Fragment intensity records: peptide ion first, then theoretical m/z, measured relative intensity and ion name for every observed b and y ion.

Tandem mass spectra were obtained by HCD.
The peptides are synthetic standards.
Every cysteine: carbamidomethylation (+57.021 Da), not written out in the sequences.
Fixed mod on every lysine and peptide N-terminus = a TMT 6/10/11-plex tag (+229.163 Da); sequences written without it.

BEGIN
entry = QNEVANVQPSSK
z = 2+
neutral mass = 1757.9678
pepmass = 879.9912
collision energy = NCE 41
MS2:
mass=358.229 I=34 id=b1+
mass=376.276 I=21 id=y1+
mass=463.308 I=20 id=y2+
mass=472.272 I=26 id=b2+
mass=550.340 I=11 id=y3+
mass=601.314 I=84 id=b3+
mass=647.393 I=100 id=y4+
mass=700.383 I=40 id=b4+
mass=701.380 I=8 id=y11++
mass=771.420 I=31 id=b5+
mass=775.451 I=11 id=y5+
mass=874.520 I=6 id=y6+
mass=885.463 I=53 id=b6+
mass=984.531 I=18 id=b7+
mass=988.562 I=6 id=y7+
mass=1059.600 I=6 id=y8+
mass=1112.590 I=11 id=b8+
mass=1158.668 I=2 id=y9+
mass=1401.754 I=1 id=y11+
END

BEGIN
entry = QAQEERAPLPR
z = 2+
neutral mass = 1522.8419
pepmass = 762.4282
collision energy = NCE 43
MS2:
mass=175.119 I=100 id=y1+
mass=272.172 I=36 id=y2+
mass=358.229 I=73 id=b1+
mass=385.256 I=3 id=y3+
mass=429.266 I=39 id=b2+
mass=482.309 I=25 id=y4+
mass=486.259 I=16 id=b6++
mass=553.346 I=29 id=y5+
mass=557.324 I=44 id=b3+
mass=570.304 I=4 id=b8++
mass=686.367 I=38 id=b4+
mass=709.447 I=3 id=y6+
mass=815.410 I=28 id=b5+
mass=971.511 I=7 id=b6+
END

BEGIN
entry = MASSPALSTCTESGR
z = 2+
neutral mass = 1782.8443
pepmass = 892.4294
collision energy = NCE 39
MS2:
mass=175.119 I=24 id=y1+
mass=232.140 I=4 id=y2+
mass=319.172 I=51 id=y3+
mass=361.211 I=100 id=b1+
mass=432.248 I=66 id=b2+
mass=519.280 I=65 id=b3+
mass=549.263 I=13 id=y5+
mass=606.312 I=63 id=b4+
mass=709.293 I=11 id=y6+
mass=774.402 I=59 id=b6+
mass=810.341 I=13 id=y7+
mass=887.486 I=32 id=b7+
mass=897.373 I=18 id=y8+
mass=974.518 I=13 id=b8+
mass=1010.457 I=15 id=y9+
mass=1075.566 I=7 id=b9+
mass=1081.494 I=11 id=y10+
mass=1178.547 I=63 id=y11+
mass=1265.579 I=27 id=y12+
mass=1352.611 I=31 id=y13+
mass=1423.648 I=39 id=y14+
mass=1609.740 I=7 id=b14+
END

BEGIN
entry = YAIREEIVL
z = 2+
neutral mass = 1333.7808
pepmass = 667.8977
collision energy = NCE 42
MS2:
mass=132.102 I=7 id=y1+
mass=231.170 I=24 id=y2+
mass=367.232 I=21 id=b4++
mass=393.234 I=30 id=b1+
mass=431.753 I=14 id=b5++
mass=464.271 I=58 id=b2+
mass=496.274 I=100 id=b6++
mass=552.816 I=22 id=b7++
mass=577.355 I=49 id=b3+
mass=602.340 I=8 id=y5+
mass=758.441 I=6 id=y6+
mass=871.525 I=3 id=y7+
mass=942.562 I=13 id=y8+
mass=991.541 I=11 id=b6+
mass=1104.625 I=3 id=b7+
END

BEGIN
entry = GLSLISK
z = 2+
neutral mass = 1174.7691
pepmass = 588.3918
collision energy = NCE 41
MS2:
mass=287.192 I=60 id=b1+
mass=376.276 I=67 id=y1+
mass=400.276 I=39 id=b2+
mass=463.308 I=83 id=y2+
mass=487.308 I=86 id=b3+
mass=576.392 I=44 id=y3+
mass=600.392 I=100 id=b4+
mass=689.476 I=19 id=y4+
mass=713.476 I=54 id=b5+
mass=776.508 I=38 id=y5+
mass=800.508 I=17 id=b6+
mass=889.592 I=7 id=y6+
END

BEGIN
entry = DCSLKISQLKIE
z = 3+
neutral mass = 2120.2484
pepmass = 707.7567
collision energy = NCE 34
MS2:
mass=148.060 I=1 id=y1+
mass=261.145 I=5 id=y2+
mass=345.197 I=71 id=b1+
mass=505.228 I=17 id=b2+
mass=531.805 I=100 id=b5++
mass=588.347 I=65 id=b6++
mass=592.260 I=17 id=b3+
mass=618.402 I=43 id=y3+
mass=631.863 I=37 id=b7++
mass=695.892 I=65 id=b8++
mass=705.344 I=22 id=b4+
mass=708.963 I=19 id=y8++
mass=731.486 I=30 id=y4+
mass=752.434 I=35 id=b9++
mass=765.505 I=12 id=y9++
mass=809.021 I=11 id=y10++
mass=859.545 I=17 id=y5+
mass=889.036 I=30 id=y11++
mass=946.577 I=76 id=y6+
mass=1059.661 I=17 id=y7+
mass=1062.602 I=7 id=b5+
mass=1175.686 I=5 id=b6+
mass=1390.776 I=4 id=b8+
END

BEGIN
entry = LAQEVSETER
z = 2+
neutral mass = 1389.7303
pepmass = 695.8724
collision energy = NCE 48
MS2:
mass=175.119 I=100 id=y1+
mass=304.162 I=10 id=y2+
mass=343.254 I=43 id=b1+
mass=405.209 I=13 id=y3+
mass=414.291 I=30 id=b2+
mass=534.252 I=2 id=y4+
mass=542.350 I=25 id=b3+
mass=621.284 I=3 id=y5+
mass=671.393 I=28 id=b4+
mass=720.352 I=6 id=y6+
mass=770.461 I=5 id=b5+
mass=849.395 I=1 id=y7+
mass=857.493 I=2 id=b6+
mass=1048.491 I=2 id=y9+
END

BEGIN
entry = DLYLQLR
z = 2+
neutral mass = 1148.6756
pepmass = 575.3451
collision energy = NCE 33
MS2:
mass=175.119 I=100 id=y1+
mass=288.203 I=10 id=y2+
mass=345.197 I=55 id=b1+
mass=416.262 I=7 id=y3+
mass=458.281 I=29 id=b2+
mass=529.346 I=10 id=y4+
mass=621.345 I=84 id=b3+
mass=692.409 I=17 id=y5+
mass=734.429 I=63 id=b4+
mass=805.493 I=52 id=y6+
mass=862.487 I=65 id=b5+
mass=975.571 I=17 id=b6+
END

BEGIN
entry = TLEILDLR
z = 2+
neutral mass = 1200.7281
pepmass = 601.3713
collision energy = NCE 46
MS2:
mass=175.119 I=49 id=y1+
mass=288.203 I=100 id=y2+
mass=331.218 I=20 id=b1+
mass=403.230 I=2 id=y3+
mass=444.302 I=14 id=b2+
mass=573.345 I=49 id=b3+
mass=629.398 I=3 id=y5+
mass=686.429 I=12 id=b4+
mass=758.441 I=1 id=y6+
mass=799.513 I=2 id=b5+
mass=871.525 I=1 id=y7+
mass=914.540 I=6 id=b6+
END

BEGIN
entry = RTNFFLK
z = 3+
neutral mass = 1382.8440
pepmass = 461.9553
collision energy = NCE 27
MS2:
mass=193.639 I=7 id=b1++
mass=244.163 I=11 id=b2++
mass=245.184 I=12 id=y2++
mass=301.185 I=26 id=b3++
mass=318.718 I=6 id=y3++
mass=374.719 I=30 id=b4++
mass=376.276 I=93 id=y1+
mass=386.271 I=3 id=b1+
mass=448.253 I=42 id=b5++
mass=489.360 I=100 id=y2+
mass=504.795 I=22 id=b6++
mass=601.362 I=2 id=b3+
mass=636.428 I=23 id=y3+
mass=748.430 I=2 id=b4+
mass=895.499 I=3 id=b5+
mass=897.540 I=3 id=y5+
mass=998.587 I=1 id=y6+
mass=1008.583 I=2 id=b6+
END

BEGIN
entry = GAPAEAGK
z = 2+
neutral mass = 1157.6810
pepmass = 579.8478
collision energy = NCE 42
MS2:
mass=287.192 I=64 id=b1+
mass=358.229 I=93 id=b2+
mass=376.276 I=25 id=y1+
mass=433.297 I=42 id=y2+
mass=504.334 I=53 id=y3+
mass=526.319 I=13 id=b4+
mass=633.377 I=26 id=y4+
mass=655.361 I=37 id=b5+
mass=704.414 I=11 id=y5+
mass=726.398 I=15 id=b6+
mass=801.467 I=100 id=y6+
mass=872.504 I=10 id=y7+
END

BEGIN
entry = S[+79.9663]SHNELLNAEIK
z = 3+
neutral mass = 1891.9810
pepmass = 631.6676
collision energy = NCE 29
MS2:
mass=311.133 I=3 id=b3++
mass=368.155 I=16 id=b4++
mass=376.276 I=39 id=y1+
mass=397.169 I=1 id=b1+
mass=432.676 I=100 id=b5++
mass=489.218 I=70 id=b6++
mass=489.360 I=31 id=y2+
mass=545.760 I=17 id=b7++
mass=602.782 I=22 id=b8++
mass=618.402 I=28 id=y3+
mass=621.260 I=5 id=b3+
mass=638.300 I=16 id=b9++
mass=689.440 I=19 id=y4+
mass=702.822 I=5 id=b10++
mass=735.302 I=1 id=b4+
mass=803.482 I=25 id=y5+
mass=864.345 I=3 id=b5+
mass=916.567 I=9 id=y6+
mass=977.429 I=2 id=b6+
mass=1029.651 I=2 id=y7+
END

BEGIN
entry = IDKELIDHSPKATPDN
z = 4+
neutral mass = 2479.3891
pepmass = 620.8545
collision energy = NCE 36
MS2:
mass=133.061 I=3 id=y1+
mass=248.088 I=5 id=y2+
mass=343.254 I=2 id=b1+
mass=345.140 I=24 id=y3+
mass=446.188 I=2 id=y4+
mass=458.281 I=4 id=b2+
mass=472.794 I=10 id=b4++
mass=474.950 I=16 id=b8+++
mass=486.272 I=2 id=y7++
mass=503.961 I=22 id=b9+++
mass=529.337 I=15 id=b5++
mass=536.312 I=2 id=b10+++
mass=585.879 I=11 id=b6++
mass=643.392 I=100 id=b7++
mass=655.398 I=8 id=b11+++
mass=679.077 I=11 id=b12+++
mass=711.922 I=10 id=b8++
mass=712.759 I=12 id=b13+++
mass=755.438 I=7 id=b9++
mass=783.452 I=3 id=b15+++
mass=971.536 I=7 id=y7+
mass=1058.568 I=1 id=y8+
mass=1285.777 I=1 id=b7+
END

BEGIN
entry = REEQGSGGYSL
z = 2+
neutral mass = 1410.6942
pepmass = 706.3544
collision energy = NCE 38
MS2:
mass=132.102 I=24 id=y1+
mass=219.134 I=61 id=y2+
mass=382.197 I=2 id=y3+
mass=386.271 I=10 id=b1+
mass=415.222 I=7 id=b5++
mass=458.738 I=13 id=b6++
mass=487.249 I=32 id=b7++
mass=515.314 I=4 id=b2+
mass=515.759 I=100 id=b8++
mass=597.291 I=51 id=b9++
mass=640.807 I=38 id=b10++
mass=644.357 I=15 id=b3+
mass=772.415 I=7 id=b4+
mass=829.437 I=7 id=b5+
mass=916.469 I=5 id=b6+
mass=973.490 I=9 id=b7+
mass=1030.511 I=43 id=b8+
mass=1193.575 I=10 id=b9+
mass=1280.607 I=2 id=b10+
END